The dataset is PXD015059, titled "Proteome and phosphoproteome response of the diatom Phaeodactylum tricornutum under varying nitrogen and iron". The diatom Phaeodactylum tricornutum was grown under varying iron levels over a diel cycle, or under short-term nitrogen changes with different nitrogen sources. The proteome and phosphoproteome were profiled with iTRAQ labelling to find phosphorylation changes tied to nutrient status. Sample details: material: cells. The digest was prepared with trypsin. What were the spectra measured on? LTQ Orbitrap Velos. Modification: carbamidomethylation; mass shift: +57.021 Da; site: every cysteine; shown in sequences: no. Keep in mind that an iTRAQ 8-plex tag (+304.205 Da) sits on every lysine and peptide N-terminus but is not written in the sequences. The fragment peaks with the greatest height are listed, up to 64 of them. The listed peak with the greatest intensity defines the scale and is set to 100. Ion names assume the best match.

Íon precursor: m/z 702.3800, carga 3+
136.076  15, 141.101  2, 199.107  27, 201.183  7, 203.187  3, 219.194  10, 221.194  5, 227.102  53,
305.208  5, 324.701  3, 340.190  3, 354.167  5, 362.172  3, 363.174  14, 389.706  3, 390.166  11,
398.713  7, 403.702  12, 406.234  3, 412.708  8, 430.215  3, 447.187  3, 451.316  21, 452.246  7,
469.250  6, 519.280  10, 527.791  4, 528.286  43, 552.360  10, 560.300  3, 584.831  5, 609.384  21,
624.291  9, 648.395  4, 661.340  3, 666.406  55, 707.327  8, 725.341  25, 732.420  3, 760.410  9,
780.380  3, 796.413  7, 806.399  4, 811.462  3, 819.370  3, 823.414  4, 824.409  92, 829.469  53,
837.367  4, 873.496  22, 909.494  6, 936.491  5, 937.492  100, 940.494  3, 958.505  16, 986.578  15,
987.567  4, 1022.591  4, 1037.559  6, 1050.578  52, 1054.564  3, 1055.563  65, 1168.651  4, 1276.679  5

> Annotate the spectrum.
y1 +K at 451.316, y2 +T at 552.360, y3 +G at 609.384, y4 +G at 666.406, y5 +Y at 829.469, y6 +E at 958.505, y7 +P at 1055.563, y7++ at 528.286, y8 +L at 1168.651, y8++ at 584.831, b1 +M(ox) at 452.246, b3 +GD at 624.291, b4 +T at 725.341, b5 +V at 824.409, b6 +L at 937.492, b7 +L at 1050.578, b9 +PE at 1276.679, y4-H2O at 648.395, y4-H2O++ at 324.701, y5-H2O at 811.462, y5-H2O++ at 406.234, y6-H2O at 940.494, y7-H2O at 1037.559, y7-H2O++ at 519.280, y11-H2O++ at 732.420, b3-CH4SO at 560.300, b4-CH4SO at 661.340, b4-H2O at 707.327, b5-CH4SO at 760.410, b5-H2O at 806.399, b6-CH4SO at 873.496, b7-CH4SO at 986.578, a5 at 796.413, a6 at 909.494, PE-CO internal at 199.107, PE internal at 227.102, PEY internal at 390.166, PEYG internal at 447.187, immonium Y at 136.076

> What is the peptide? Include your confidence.
#1 M(ox)GDTVLLPEYGGTK 99%

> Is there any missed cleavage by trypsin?
The peptide contains none.